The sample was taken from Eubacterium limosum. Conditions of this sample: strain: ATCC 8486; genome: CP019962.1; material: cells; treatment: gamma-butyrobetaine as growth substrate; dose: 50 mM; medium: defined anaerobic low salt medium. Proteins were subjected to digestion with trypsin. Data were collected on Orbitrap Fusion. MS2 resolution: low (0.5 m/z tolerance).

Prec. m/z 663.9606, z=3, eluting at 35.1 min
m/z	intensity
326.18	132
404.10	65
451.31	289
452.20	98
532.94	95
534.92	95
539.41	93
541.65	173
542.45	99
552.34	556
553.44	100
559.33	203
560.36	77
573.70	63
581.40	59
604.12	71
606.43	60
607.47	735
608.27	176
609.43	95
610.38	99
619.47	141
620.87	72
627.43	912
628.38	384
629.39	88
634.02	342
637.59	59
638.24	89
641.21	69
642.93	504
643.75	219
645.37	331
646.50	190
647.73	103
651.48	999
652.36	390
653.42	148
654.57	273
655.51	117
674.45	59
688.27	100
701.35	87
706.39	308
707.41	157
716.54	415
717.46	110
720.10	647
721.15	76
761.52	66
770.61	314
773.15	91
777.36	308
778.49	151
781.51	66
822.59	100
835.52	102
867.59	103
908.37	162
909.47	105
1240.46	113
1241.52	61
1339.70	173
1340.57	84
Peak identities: 451.31 -> y3 +FER | 552.34 -> y4 +T | 651.48 -> y5 +V | 326.18 -> y5 2+ | 541.65 -> y9 2+ | 607.47 -> y10 2+ +M | 642.93 -> y11 2+ +A | 716.54 -> y12 2+ +F | 773.15 -> y13 2+ +L | 559.33 -> b6 | 706.39 -> b7 +F | 777.36 -> b8 +A | 534.92 -> b10 2+ +MC[Carbamidomethyl] | 1240.46 -> b12 +DG | 620.87 -> b12 2+ | 1339.70 -> b13 +V | 720.10 -> b14 2+ +V | 770.61 -> b15 2+ +T | 532.94 -> y9-H2O 2+ | 634.02 -> y11-H2O 2+ | 761.52 -> b15-H2O 2+ | 908.37 -> b9 or b17 2+ | 452.20 -> y3 M+1 | 553.44 -> y4 M+1 | 560.36 -> b6 M+1 | 652.36 -> y5 M+1 | 707.41 -> b7 M+1 | 778.49 -> b8 M+1 | 1241.52 -> b12 M+1 | 1340.57 -> b13 M+1
ID: GGDDTLFAMC[Carbamidomethyl]DGVVTFER (firm, 99%)
Calculated mass: 1988.8608 Da
Mass error: -0.4 ppm
Intensity explained: 62%
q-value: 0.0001
Protein: Large ribosomal subunit protein bL27 (rpmA, A0A0U3FZ35)
Measured neutral mass: 1988.860 Da